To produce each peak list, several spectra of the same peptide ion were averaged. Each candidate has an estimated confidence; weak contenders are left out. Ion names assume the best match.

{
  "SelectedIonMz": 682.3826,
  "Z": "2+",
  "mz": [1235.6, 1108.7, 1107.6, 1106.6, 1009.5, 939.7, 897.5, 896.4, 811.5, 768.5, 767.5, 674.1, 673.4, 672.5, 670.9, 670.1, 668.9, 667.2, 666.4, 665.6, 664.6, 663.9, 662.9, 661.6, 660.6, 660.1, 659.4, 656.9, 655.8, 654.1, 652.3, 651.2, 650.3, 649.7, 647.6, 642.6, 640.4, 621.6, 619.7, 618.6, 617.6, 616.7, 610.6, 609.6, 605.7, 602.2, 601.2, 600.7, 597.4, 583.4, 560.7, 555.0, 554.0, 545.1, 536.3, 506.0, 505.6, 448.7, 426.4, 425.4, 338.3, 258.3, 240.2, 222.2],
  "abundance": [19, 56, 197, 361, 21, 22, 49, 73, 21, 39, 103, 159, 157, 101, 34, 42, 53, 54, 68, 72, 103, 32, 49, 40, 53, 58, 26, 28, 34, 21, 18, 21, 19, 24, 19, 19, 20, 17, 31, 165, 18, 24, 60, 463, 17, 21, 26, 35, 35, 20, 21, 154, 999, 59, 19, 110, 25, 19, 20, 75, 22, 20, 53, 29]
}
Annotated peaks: y3 = 425.4, y6 = 767.5, y7 = 896.4, y9 = 1106.6, y9++ = 554.0, y10++ = 618.6, b2 = 258.3, b5 = 597.4, b7 = 811.5, b8 = 939.7, y10-H2O++ = 609.6, b2-H2O = 240.2, p-H2O++ = 673.4, y3 M+1 = 426.4, y6 M+1 = 768.5, y7 M+1 = 897.5, y9 M+1 = 1107.6
Proposed peptide: KEPLETLKSYR [firm, 99%]
Molecular formula: C61H102N16O19
Monoisotopic mass: 1362.7507 Da
Cleavages seen: 6 of 10

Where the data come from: Organism(s): Rattus norvegicus. Which fragmentation method? CID. The fragment scans are low resolution (about ±0.5 m/z).